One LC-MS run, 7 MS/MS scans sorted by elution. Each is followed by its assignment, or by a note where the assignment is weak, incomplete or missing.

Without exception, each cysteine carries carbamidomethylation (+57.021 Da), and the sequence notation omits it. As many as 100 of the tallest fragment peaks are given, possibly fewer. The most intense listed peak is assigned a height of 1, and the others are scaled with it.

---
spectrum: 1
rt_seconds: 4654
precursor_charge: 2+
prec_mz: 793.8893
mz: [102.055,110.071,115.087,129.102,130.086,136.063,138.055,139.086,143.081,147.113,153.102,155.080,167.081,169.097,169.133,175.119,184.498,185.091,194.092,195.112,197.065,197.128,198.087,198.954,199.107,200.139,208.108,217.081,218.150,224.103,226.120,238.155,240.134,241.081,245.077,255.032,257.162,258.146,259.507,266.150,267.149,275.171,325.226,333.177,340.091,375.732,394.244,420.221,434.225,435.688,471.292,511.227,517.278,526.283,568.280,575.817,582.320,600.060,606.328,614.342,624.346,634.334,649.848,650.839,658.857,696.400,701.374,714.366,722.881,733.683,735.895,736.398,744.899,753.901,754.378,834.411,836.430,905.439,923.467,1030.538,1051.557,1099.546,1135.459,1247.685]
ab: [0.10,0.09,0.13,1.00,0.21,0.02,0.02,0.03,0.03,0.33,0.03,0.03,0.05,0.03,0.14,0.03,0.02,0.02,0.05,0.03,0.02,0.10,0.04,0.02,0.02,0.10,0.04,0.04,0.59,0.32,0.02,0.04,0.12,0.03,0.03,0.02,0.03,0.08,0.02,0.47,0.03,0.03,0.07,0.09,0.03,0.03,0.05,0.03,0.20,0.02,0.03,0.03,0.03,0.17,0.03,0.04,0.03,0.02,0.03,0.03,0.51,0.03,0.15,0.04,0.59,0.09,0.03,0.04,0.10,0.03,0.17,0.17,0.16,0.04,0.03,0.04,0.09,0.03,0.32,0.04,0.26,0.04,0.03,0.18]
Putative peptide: ATS(ph)PVKSTTSITDAK
Reliability: very strong, 98%
Modifications: phosphorylation on S3 | Error: +2.5 ppm | Bond coverage: 10 of 14 | Observed mass: 1585.764 Da
Peak annotations:
- y1-18, 129.102
- y1-17, 130.086
- y1, 147.113
- b2-18, 155.080
- PV-28 internal, 169.133
- PV internal, 197.128
- y2-18, 200.139
- TD internal, 217.081
- y2, 218.150
- PVK internal, 325.226
- y3, 333.177
- b3, 340.091
- y4, 434.225
- y10-18^2+, 517.278
- y10^2+, 526.283
- b11-18^2+, 568.280
- y11^2+, 575.817
- y12^2+, 624.346
- y6, 634.334
- y13-98^2+, 658.857
- precursor-98^2+, 744.899
- y8, 836.430
- y9, 923.467
- y10, 1051.557
- y12, 1247.685

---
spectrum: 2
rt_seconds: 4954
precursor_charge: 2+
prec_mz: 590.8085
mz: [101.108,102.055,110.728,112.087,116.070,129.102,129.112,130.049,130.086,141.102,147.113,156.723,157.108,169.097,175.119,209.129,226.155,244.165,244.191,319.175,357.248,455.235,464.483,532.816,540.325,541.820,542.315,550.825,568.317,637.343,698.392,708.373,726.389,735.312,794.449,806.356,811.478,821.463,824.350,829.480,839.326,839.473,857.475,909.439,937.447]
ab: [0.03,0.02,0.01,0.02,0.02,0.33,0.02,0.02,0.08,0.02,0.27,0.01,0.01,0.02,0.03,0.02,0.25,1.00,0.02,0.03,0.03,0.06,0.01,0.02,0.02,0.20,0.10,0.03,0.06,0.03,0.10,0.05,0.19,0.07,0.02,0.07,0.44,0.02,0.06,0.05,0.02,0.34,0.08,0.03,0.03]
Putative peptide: RTQS(ph)LSALPK
Reliability: moderate, 70%
Also possible: RT(ph)QSLSALPK, very weak, 25%
Positional isomers that this scan does not fully resolve.
Observed mass: 1179.602 Da
Peak annotations, assuming the first:
- Imm-K, 101.108
- Imm-R-17, 112.087
- y1-18, 129.102
- a1, 129.112
- y1-17, 130.086
- y1, 147.113
- y2-18, 226.155
- y2, 244.165
- y3, 357.248
- b4-98, 455.235
- precursor-98^2+, 541.820
- b5-98, 568.317
- b7-98, 726.389
- b6-18, 735.312
- b7-18, 806.356
- b8-98, 839.473
- b8, 937.447

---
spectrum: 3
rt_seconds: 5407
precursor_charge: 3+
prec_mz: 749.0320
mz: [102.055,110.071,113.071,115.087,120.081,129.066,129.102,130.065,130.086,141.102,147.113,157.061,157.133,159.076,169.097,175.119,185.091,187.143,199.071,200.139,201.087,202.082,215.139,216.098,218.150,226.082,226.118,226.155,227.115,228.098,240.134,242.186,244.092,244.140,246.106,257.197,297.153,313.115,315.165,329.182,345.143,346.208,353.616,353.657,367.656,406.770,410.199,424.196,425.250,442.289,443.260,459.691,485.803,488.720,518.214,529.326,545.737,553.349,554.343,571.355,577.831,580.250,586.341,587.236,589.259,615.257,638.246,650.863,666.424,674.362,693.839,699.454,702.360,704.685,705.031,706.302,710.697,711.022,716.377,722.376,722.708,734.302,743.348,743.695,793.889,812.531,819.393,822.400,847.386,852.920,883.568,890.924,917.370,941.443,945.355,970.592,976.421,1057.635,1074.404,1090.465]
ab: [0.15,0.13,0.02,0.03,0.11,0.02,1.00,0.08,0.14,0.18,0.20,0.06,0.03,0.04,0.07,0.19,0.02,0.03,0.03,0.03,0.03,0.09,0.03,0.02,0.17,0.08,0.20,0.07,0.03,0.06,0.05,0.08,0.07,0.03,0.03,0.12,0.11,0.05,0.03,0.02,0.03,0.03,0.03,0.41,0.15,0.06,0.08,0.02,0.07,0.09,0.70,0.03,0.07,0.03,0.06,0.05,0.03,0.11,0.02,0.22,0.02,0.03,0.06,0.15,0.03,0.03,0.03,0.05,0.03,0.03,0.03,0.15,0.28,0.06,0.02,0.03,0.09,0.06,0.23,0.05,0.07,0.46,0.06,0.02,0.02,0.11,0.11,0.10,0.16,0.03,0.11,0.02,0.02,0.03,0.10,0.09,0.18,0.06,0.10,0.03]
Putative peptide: SRCNS(ph)FIENSSALKKPQAK
Reliability: very strong, 99%
Modifications: phosphorylation on S5 | Error: +0.9 ppm | Bond coverage: 14 of 18 | Observed mass: 2244.074 Da
Peak annotations:
- Imm-E, 102.055
- Imm-F, 120.081
- y1-18, 129.102
- y1-17, 130.086
- y1, 147.113
- SA internal, 159.076
- y2-18, 200.139
- NS internal, 202.082
- EN-28 internal, 216.098
- y2, 218.150
- EN-18 internal, 226.082
- PQ internal, 226.118
- KP internal, 226.155
- b2-17, 227.115
- SSA-18 internal, 228.098
- LK internal, 242.186
- EN internal, 244.092
- b2, 244.140
- SSA internal, 246.106
- KK internal, 257.197
- PQA internal, 297.153
- y3-17, 329.182
- y3, 346.208
- b6-98^2+, 367.656
- y7^2+, 406.770
- b7-98^2+, 424.196
- y4-18, 425.250
- y8^2+, 442.289
- y4, 443.260
- y9^2+, 485.803
- b8-98^2+, 488.720
- b4, 518.214
- y10^2+, 529.326
- b9-98^2+, 545.737
- y5, 571.355
- y11-17^2+, 577.831
- y11^2+, 586.341
- b5-98, 587.236
- b10-98^2+, 589.259
- b10^2+, 638.246
- y12^2+, 650.863
- y6, 699.454
- precursor-98^3+, 716.377
- b6-98, 734.302
- precursor-17^3+, 743.348
- y7, 812.531
- b7-98, 847.386
- b15-98^2+, 852.920
- y8, 883.568
- a7, 917.370
- b16-18^2+, 941.443
- b7, 945.355
- y9, 970.592
- b8-98, 976.421
- y10, 1057.635
- b8, 1074.404
- b9-98, 1090.465

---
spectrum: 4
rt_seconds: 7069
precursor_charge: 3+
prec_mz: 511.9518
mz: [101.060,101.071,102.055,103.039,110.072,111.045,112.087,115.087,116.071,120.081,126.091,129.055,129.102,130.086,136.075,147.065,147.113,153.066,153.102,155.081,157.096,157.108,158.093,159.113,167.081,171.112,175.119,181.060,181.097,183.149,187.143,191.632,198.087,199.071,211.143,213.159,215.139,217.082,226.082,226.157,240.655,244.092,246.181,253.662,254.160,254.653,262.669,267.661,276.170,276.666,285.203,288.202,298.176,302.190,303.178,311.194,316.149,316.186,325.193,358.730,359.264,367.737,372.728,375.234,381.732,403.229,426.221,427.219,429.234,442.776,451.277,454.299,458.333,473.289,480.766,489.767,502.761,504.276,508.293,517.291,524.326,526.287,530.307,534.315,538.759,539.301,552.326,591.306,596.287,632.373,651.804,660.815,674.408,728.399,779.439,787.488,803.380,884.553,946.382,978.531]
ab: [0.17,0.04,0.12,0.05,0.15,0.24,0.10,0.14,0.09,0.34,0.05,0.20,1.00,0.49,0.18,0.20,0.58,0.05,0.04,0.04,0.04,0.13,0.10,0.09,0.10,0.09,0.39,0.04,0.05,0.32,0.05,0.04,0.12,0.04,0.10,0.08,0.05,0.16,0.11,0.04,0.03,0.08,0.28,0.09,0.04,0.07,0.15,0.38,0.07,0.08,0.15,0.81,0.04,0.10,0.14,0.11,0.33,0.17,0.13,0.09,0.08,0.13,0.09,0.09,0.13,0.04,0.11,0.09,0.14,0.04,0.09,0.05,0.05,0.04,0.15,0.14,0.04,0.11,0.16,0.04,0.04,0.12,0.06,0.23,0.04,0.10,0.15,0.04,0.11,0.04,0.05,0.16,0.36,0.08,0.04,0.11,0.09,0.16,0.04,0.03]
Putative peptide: RKPST(ph)PLSEVIVK
Reliability: weak, 50%
Also possible: RKPS(ph)TPLSEVIVK, weak, 50%
Positional isomers that this scan does not fully resolve.
Observed mass: 1532.834 Da
Peak annotations, assuming the first:
- Imm-E, 102.055
- Imm-R-17, 112.087
- y1-18, 129.102
- y1-17, 130.086
- y1, 147.113
- b3^2+, 191.632
- y2, 246.181
- b5-98^2+, 276.666
- b2, 285.203
- PLS internal, 298.176
- SEV internal, 316.149
- b6-98^2+, 325.193
- y3, 359.264
- b7-98^2+, 381.732
- PLSE internal, 427.219
- LSEV internal, 429.234
- y8^2+, 442.776
- b4-18, 451.277
- y4, 458.333
- b9-98^2+, 489.767
- PLSEV internal, 526.287
- b9^2+, 538.759
- b10-98^2+, 539.301
- b5-98, 552.326
- y6, 674.408
- y7, 787.488
- b9-98, 978.531

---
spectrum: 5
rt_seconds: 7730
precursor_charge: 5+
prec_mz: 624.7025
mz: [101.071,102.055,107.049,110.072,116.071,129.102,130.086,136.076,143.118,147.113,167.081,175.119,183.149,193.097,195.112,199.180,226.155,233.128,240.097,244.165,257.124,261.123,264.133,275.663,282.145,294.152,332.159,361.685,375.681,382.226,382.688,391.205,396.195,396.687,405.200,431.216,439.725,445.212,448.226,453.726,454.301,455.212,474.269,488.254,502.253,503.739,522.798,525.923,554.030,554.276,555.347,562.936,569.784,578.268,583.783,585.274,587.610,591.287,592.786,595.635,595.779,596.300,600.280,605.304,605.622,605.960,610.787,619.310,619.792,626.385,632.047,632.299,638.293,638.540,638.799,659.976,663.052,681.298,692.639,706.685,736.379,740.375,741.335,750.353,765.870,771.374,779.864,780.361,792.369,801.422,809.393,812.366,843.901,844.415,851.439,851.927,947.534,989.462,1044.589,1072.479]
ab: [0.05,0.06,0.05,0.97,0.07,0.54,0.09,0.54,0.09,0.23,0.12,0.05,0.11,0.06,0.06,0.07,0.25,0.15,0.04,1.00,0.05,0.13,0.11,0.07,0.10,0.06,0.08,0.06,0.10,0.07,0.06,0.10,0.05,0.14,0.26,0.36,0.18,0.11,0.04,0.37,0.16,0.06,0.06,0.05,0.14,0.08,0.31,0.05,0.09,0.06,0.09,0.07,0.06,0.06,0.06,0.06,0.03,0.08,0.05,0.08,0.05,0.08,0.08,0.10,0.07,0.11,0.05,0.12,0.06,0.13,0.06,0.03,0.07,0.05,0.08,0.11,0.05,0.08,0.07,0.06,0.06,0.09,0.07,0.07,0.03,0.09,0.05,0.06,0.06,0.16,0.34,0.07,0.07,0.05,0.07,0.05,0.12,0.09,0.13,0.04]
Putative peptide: KYREYS(ph)PPYAPSHQQYPPSHATPLPK
Reliability: very strong, 99%
Modifications: phosphorylation on S6 | Error: +1.9 ppm | Bond coverage: 13 of 25 | Observed mass: 3118.476 Da
Peak annotations:
- Imm-Q, 101.071
- Imm-E, 102.055
- Imm-H, 110.072
- y1-18, 129.102
- y1-17, 130.086
- Imm-Y, 136.076
- y1, 147.113
- PP internal, 195.112
- y2-18, 226.155
- PY-28 internal, 233.128
- y2, 244.165
- QQ internal, 257.124
- PY internal, 261.123
- PPS-18 internal, 264.133
- PPS internal, 282.145
- PYA internal, 332.159
- b5-18^2+, 361.685
- y7^2+, 382.226
- b6-98^2+, 405.200
- b7-98^2+, 453.726
- y4, 454.301
- y9^2+, 474.269
- b8-98^2+, 502.253
- y10^2+, 522.798
- y5, 555.347
- PSHQQ internal, 578.268
- b9-98^2+, 583.783
- PPSHAT internal, 591.287
- y16^3+, 595.635
- y17^3+, 619.310
- y6, 626.385
- b15^3+, 638.293
- b16^3+, 692.639
- b5, 740.375
- PSHQQY internal, 741.335
- b13-98^2+, 779.864
- b13-98^2+ 13C, 780.361
- b6-98, 809.393
- b14-98^2+, 843.901
- y15^2+, 844.415
- y9, 947.534
- b16-98^2+, 989.462
- y10, 1044.589

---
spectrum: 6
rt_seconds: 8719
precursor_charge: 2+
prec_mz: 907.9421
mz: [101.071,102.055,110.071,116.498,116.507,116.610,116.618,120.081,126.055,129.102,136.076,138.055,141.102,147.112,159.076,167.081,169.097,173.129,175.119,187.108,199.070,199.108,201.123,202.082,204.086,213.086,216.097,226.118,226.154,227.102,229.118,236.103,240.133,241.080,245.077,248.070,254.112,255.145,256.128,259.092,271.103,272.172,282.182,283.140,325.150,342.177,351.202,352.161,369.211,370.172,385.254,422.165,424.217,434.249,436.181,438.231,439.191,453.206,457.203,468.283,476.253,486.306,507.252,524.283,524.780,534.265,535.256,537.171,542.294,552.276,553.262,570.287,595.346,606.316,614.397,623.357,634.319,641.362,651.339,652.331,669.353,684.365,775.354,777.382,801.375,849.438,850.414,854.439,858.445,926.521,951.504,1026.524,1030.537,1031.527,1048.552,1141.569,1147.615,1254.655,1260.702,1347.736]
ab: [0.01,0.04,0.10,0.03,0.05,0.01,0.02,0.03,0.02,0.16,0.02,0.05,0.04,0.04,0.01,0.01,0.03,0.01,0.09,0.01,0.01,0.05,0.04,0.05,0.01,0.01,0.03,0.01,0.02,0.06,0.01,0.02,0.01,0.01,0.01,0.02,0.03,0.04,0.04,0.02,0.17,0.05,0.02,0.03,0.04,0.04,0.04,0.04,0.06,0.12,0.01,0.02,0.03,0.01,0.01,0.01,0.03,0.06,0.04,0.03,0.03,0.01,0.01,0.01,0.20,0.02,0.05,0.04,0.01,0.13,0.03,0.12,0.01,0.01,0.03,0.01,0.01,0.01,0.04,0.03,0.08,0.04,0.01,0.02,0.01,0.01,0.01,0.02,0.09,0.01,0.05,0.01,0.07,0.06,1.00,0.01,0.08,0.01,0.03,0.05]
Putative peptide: SNS(ph)VSLVPPGSSHTLPR
Reliability: strong, 90%
Also possible: S(ph)NSVSLVPPGSSHTLPR, very weak, 5%
Positional isomers that this scan does not fully resolve.
Modifications: phosphorylation on S3 | Error: -1.5 ppm | Bond coverage: 12 of 16 | Observed mass: 1813.870 Da
Peak annotations, assuming the first:
- Imm-H, 110.071
- VS-18 internal, 169.097
- SL-28 internal, 173.129
- y1, 175.119
- VS internal, 187.108
- SL internal, 201.123
- b2, 202.082
- y2-17, 255.145
- b3-98, 271.103
- y2, 272.172
- VPPG internal, 351.202
- b4-98, 370.172
- y3, 385.254
- b5-98, 457.203
- y9^2+, 476.253
- y4, 486.306
- y10^2+, 524.780
- b5-18, 537.171
- b6-98, 570.287
- y5, 623.357
- b7-98, 669.353
- y8, 854.439
- y9, 951.504
- y10-18, 1030.537
- y10-17, 1031.527
- y10, 1048.552
- y11, 1147.615
- y12, 1260.702
- y13, 1347.736

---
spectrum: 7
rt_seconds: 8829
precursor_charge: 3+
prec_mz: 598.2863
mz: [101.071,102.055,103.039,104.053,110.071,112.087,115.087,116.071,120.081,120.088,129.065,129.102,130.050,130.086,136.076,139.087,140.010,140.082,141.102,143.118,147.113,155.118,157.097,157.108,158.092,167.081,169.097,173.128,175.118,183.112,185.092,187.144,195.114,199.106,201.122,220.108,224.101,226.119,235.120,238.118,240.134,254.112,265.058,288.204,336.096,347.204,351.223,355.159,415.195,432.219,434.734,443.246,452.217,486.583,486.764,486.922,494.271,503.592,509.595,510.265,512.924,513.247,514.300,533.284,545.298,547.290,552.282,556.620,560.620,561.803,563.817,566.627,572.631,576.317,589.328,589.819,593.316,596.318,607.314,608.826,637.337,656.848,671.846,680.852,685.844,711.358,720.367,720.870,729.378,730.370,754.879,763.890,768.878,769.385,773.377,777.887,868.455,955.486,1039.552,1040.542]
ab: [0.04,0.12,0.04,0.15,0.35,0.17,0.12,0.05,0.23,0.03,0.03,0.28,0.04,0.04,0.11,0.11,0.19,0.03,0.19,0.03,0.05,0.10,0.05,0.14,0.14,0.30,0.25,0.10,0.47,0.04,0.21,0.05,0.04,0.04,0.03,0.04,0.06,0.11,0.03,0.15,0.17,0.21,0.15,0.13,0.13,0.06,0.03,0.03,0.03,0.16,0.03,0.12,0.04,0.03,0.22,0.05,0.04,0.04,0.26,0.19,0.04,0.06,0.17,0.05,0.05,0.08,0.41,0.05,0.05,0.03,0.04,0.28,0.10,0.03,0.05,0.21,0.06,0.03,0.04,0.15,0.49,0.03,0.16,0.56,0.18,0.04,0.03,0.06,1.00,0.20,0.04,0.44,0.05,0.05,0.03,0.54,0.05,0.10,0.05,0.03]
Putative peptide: APS(ph)PSGLMSPSRLP(ox)GSR
Reliability: very strong, 99%
Modifications: phosphorylation on S3 and oxidation on P14 | Error: +1.8 ppm | Bond coverage: 11 of 16 | Observed mass: 1791.837 Da
Peak annotations:
- Imm-M, 104.053
- Imm-R-17, 112.087
- a2, 141.102
- PS-28 internal, 157.097
- y1-18, 157.108
- y1-17, 158.092
- PS-18 internal, 167.081
- b2, 169.097
- y1, 175.118
- PS internal, 185.092
- b3-98, 238.118
- PS(ph) internal, 265.058
- b3, 336.096
- y4-17, 415.195
- y4, 432.219
- y8-17^2+, 434.734
- y8^2+, 443.246
- y9^2+, 486.764
- y5, 545.298
- y10^2+, 552.282
- y11^2+, 608.826
- y12^2+, 637.337
- y13-18^2+, 671.846
- y13^2+, 680.852
- y14-18^2+, 720.367
- y14-17^2+, 720.870
- y14^2+, 729.378
- y15-98^2+, 763.890
- y8-17, 868.455
- y9-17, 955.486

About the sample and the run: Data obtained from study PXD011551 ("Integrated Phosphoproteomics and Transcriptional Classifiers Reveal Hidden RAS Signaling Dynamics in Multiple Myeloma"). Organism: Homo sapiens. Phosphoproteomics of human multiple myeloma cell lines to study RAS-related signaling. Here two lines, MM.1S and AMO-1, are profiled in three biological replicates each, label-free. Cells lysed in guanidine HCl, trypsin digested, desalted on C18, phosphopeptides enriched by Fe3+-IMAC; nanoLC 3.5 h gradient on C18, Q Exactive Plus, data-dependent HCD, label-free. Recorded for this sample: health: multiple myeloma; strain: AMO-1; extract: phosphopeptide enrichment (Fe3+-IMAC). The protein sample was treated with trypsin for digestion. Mass spectrometer: Q Exactive Plus. Fragmentation method: HCD.